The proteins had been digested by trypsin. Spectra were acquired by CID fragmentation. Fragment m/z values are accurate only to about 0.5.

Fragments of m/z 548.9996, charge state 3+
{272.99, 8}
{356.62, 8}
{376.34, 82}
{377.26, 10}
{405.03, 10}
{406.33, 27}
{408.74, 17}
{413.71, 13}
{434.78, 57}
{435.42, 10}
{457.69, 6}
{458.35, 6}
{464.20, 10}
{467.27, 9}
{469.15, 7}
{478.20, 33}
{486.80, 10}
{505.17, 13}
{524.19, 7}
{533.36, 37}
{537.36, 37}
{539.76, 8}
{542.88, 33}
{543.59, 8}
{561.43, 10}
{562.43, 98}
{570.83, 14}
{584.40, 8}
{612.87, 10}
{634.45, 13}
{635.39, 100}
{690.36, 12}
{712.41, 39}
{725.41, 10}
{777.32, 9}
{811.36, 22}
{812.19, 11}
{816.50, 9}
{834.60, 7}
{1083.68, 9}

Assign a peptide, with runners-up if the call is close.
(tmt)-LVAAQVGSQWK(tmt), 0.99

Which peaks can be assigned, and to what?
b(5)^2+ (356.62); y(1) (376.34); y(1) M+1 (377.26); b(6)^2+ (406.33); y(5)-18^2+ (408.74); b(7)^2+ (434.78); y(6)-18^2+ (458.35); y(6)^2+ (467.27); b(8)-18^2+ (469.15); b(8)^2+ (478.20); b(9)-18^2+ (533.36); y(2) (562.43); b(4) (584.40); b(10)^2+ (635.39); y(3) (690.36); b(5) (712.41); y(4) (777.32); b(6) (811.36); b(6) M+1 (812.19); y(5) (834.60); b(9) (1083.68)

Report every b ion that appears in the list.
b4, b5, b6, b7, b8, b9 and b10.

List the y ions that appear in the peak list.
y1, y2, y3, y4, y5 and y6.

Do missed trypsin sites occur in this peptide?
No site was missed.